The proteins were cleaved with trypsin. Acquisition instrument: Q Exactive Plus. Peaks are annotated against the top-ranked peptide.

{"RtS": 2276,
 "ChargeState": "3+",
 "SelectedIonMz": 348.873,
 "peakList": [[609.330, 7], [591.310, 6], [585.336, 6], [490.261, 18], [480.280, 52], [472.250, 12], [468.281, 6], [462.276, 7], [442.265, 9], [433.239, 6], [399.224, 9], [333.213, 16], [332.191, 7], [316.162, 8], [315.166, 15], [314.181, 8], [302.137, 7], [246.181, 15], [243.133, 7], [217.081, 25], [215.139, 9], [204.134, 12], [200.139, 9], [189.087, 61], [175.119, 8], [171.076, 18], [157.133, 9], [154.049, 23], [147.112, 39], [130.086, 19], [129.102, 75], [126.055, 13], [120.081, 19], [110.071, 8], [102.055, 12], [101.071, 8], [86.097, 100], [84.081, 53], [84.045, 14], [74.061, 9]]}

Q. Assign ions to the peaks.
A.
y1 2+	74.061
imm(E-H2O)	84.045
imm(K-NH3)	84.081
imm(L/I)	86.097
imm(Q)	101.071
imm(E)	102.055
y1-H2O	129.102
y1-NH3	130.086
y1	147.112
b2	200.139
y2	204.134
y3-H2O	314.181
y3-NH3	315.166
y3	332.191
y4	433.239
b4	442.265
y5-H2O	472.250
y5	490.261
y6-H2O	585.336

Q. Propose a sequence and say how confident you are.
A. AKLELGTQGK
Assignment confidence: confident